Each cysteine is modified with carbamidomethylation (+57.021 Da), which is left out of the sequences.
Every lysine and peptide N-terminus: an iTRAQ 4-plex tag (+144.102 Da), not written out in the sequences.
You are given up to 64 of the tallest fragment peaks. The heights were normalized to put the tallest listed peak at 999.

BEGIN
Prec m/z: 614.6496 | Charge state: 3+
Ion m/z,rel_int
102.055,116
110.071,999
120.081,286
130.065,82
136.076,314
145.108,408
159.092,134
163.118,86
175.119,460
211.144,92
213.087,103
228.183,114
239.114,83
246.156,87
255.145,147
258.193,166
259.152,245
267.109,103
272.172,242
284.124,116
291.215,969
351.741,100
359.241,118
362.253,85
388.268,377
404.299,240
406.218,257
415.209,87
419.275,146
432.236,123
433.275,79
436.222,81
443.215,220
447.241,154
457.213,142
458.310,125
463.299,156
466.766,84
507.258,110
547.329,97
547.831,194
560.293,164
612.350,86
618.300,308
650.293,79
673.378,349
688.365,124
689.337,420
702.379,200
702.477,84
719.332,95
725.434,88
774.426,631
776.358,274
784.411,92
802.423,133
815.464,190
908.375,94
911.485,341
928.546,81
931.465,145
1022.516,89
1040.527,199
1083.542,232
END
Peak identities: E immonium at 102.055; H immonium at 110.071; tag ion at 145.108; b1 at 258.193; y1 at 291.215; b7++ at 447.241; y4-H2O at 673.378; b12++ at 776.358; y5-H2O at 802.423; y6-H2O at 931.465; b8 at 1022.516
Call: LDGQTPHEEREDK (confidence 45%); something unlisted (confidence 55%)

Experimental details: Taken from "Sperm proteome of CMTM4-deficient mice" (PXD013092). The sample was obtained from Mus musculus. Sample conditions: material: sperm; itraq mix: Cmtm4 knockout and wild type. The proteins underwent trypsin digestion. The instrument used was Q Exactive.